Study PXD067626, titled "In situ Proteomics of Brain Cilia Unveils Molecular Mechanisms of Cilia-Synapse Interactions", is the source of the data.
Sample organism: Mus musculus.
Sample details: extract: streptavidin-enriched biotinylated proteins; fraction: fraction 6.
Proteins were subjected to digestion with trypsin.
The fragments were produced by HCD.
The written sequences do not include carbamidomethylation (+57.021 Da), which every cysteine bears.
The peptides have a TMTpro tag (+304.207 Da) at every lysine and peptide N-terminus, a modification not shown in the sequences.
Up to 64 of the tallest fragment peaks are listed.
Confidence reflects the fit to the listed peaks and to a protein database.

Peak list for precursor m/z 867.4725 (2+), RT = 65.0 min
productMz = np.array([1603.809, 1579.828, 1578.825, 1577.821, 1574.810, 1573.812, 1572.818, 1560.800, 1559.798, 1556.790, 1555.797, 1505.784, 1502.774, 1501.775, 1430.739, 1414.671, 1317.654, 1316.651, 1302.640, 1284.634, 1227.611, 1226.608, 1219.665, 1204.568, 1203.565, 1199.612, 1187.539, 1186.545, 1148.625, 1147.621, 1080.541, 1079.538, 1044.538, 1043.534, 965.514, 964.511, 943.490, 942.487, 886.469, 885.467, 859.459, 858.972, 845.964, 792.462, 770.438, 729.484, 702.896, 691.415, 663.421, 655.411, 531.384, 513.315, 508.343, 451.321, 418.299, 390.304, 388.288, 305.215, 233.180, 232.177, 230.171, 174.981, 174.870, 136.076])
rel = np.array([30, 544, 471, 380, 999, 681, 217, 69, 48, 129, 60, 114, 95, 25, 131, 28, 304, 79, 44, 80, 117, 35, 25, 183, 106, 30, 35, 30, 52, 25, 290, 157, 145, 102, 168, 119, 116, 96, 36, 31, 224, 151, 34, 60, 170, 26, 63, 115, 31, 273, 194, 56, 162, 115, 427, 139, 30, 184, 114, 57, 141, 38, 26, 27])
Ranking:
1) LLCTGDDFGK (firm)
Monoisotopic mass: 1732.9315 Da; Error: -0.6 ppm; Bonds covered: 9 of 9; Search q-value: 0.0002; Measured neutral mass: 1732.930 Da; Order taken from the database: none
Identified fragments: 305.215: intact tag, 390.304: a1, 418.299: b1, 451.321: y1, 508.343: y2, 531.384: b2, 655.411: y3, 663.421: a3, 691.415: b3, 770.438: y4, 792.462: b4, 885.467: y5, 942.487: y6, 964.511: b6, 1043.534: y7, 1079.538: b7, 1186.545: y8-NH3, 1187.539: y8-NH3 13C, 1203.565: y8, 1226.608: b8, 1316.651: y9